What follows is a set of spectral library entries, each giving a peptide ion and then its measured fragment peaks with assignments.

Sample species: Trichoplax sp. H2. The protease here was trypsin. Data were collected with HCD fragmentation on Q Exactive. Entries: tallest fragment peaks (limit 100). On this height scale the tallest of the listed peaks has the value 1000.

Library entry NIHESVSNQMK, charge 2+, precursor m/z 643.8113
x 96.758 | ab 309;
x 101.072 | ab 55 | id imm. Q;
x 104.053 | ab 106 | id imm. M;
x 110.071 | ab 934 | id imm. H;
x 120.223 | ab 37;
x 125.095 | ab 45;
x 129.102 | ab 306 | id y1-H2O+;
x 130.086 | ab 167 | id y1-NH3+;
x 136.567 | ab 44;
x 147.112 | ab 245 | id y1+;
x 155.118 | ab 83;
x 168.531 | ab 47;
x 176.975 | ab 42;
x 181.280 | ab 42;
x 183.112 | ab 68;
x 185.870 | ab 45;
x 200.139 | ab 679 | id a2+;
x 228.134 | ab 59 | id b2+;
x 249.097 | ab 80 | id HE-H2O internal;
x 267.110 | ab 320 | id HE internal;
x 278.153 | ab 180 | id y2+;
x 336.162 | ab 48;
x 347.182 | ab 298 | id b3-H2O+;
x 348.168 | ab 80 | id b3-NH3+;
x 365.154 | ab 64;
x 365.192 | ab 412 | id b3+;
x 389.185 | ab 77 | id y3-NH3+;
x 494.235 | ab 83 | id b4+;
x 530.248 | ab 1000 | id y9++;
x 591.780 | ab 59;
x 592.287 | ab 84;
x 607.277 | ab 167;
x 626.291 | ab 81;
x 793.382 | ab 447 | id y7+;
x 898.435 | ab 56;
x 904.408 | ab 76;
x 922.424 | ab 527 | id y8+;
x 1059.487 | ab 339 | id y9+;
x 1186.460 | ab 62
Chance of being right: 99%

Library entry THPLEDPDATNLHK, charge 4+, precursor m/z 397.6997
x 110.072 | ab 482 | id imm. H;
x 120.081 | ab 1000;
x 129.102 | ab 955 | id y1-H2O+;
x 130.050 | ab 106;
x 130.086 | ab 267 | id y1-NH3+;
x 131.081 | ab 74;
x 147.102 | ab 53;
x 147.112 | ab 494 | id y1+;
x 157.097 | ab 57;
x 159.077 | ab 77;
x 166.060 | ab 92;
x 167.703 | ab 61;
x 173.129 | ab 487;
x 175.119 | ab 289;
x 183.148 | ab 114;
x 187.108 | ab 84;
x 193.433 | ab 64;
x 195.088 | ab 66;
x 198.693 | ab 60;
x 201.124 | ab 95;
x 213.087 | ab 134;
x 219.148 | ab 69;
x 221.104 | ab 62 | id b2-H2O+;
x 222.087 | ab 79;
x 234.145 | ab 89;
x 239.114 | ab 504 | id b2+;
x 251.150 | ab 90;
x 267.150 | ab 70 | id y2-NH3+;
x 268.155 | ab 81;
x 284.170 | ab 121 | id y2+;
x 299.158 | ab 76 | id y8+++;
x 325.937 | ab 65;
x 336.161 | ab 70 | id b3+;
x 340.188 | ab 71 | id PLE internal;
x 356.886 | ab 69;
x 381.211 | ab 73;
x 387.870 | ab 371;
x 389.227 | ab 61;
x 448.237 | ab 77 | id y8++;
x 449.251 | ab 102 | id b4+;
x 496.784 | ab 66;
x 500.301 | ab 69;
x 500.568 | ab 60;
x 546.259 | ab 65;
x 578.288 | ab 66 | id b5+;
x 637.331 | ab 106;
x 648.380 | ab 79;
x 730.475 | ab 63
Chance of being right: 99%